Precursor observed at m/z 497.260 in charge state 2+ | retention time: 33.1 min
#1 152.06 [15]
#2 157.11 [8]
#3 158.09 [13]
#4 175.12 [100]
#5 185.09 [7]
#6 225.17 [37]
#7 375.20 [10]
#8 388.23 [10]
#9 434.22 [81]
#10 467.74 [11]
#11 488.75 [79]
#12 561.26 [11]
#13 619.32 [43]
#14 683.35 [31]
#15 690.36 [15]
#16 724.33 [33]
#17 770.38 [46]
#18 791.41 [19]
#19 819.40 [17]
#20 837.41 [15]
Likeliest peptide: RIYGEAER
Conf.: 0.99
Modified residues: none; Formula: C42H68N14O14; Matched intensity: 57%; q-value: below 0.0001; Neutral mass: 992.505 Da; Order taken from the database: G4-E5
Ion assignments:
#1 152.06 [15] <none>
#2 157.11 [8] <y1-H2O>
#3 158.09 [13] <y1-NH3>
#4 175.12 [100] <y1>
#5 185.09 [7] <none>
#6 225.17 [37] <none>
#7 375.20 [10] <y3>
#8 388.23 [10] <none>
#9 434.22 [81] <none>
#10 467.74 [11] <none>
#11 488.75 [79] <precursor-NH3^2+>
#12 561.26 [11] <y5>
#13 619.32 [43] <b5>
#14 683.35 [31] <none>
#15 690.36 [15] <b6>
#16 724.33 [33] <y6>
#17 770.38 [46] <none>
#18 791.41 [19] <none>
#19 819.40 [17] <b7>
#20 837.41 [15] <y7>

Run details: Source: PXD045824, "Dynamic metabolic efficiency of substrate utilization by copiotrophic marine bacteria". The study's record names Alteromonas macleodii and Ruegeria pomeroyi DSS-3. The sample: strain: DSS-3; material: cells; medium: acetate. enzyme=trypsin. The mass spectrometer used for acquisition was Orbitrap Fusion.